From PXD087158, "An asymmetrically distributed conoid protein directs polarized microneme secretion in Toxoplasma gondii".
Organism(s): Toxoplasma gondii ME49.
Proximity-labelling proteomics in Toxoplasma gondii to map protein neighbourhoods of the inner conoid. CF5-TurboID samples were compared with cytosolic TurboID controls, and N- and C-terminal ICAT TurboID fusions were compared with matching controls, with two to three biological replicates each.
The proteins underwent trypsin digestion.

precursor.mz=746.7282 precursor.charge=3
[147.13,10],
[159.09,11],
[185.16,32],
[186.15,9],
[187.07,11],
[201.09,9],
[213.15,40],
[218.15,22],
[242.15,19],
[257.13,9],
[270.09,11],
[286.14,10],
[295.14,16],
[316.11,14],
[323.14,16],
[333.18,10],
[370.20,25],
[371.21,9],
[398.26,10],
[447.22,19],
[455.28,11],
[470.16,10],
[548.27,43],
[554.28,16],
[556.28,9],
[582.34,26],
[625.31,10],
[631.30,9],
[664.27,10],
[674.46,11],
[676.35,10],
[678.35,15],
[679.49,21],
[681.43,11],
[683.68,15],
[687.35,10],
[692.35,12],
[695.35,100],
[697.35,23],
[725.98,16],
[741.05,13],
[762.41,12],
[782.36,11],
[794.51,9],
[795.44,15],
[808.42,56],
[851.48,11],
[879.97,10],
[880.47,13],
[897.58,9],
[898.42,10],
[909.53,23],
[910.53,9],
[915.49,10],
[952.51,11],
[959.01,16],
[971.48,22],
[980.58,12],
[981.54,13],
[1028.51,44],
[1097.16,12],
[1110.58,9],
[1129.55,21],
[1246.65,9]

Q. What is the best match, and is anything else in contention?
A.
#1 VILQQIVDAETGYLFTNDAK (very high, 98%)

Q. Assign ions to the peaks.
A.
mz,ion
185.16,a2
218.15,y2
286.14,internal VDA
316.11,internal DAE
333.18,y3
447.22,y4
548.27,y5
556.28,y10-H2O(2+)
741.05,precursor-NH3(3+)
794.51,b7
808.42,y7
909.53,b8
971.48,y8
980.58,b9
1028.51,y9
1129.55,y10

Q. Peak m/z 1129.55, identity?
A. At m/z 1129.55: y10, corresponding to the last 10 residues (TGYLFTNDAK), charge 1+.

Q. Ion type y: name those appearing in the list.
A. y2, y3, y4, y5, y7, y8, y9 and y10.

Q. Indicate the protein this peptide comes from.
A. Dynamin-related protein DRPB (DRPB, A0A125YT62), residues 518 to 537.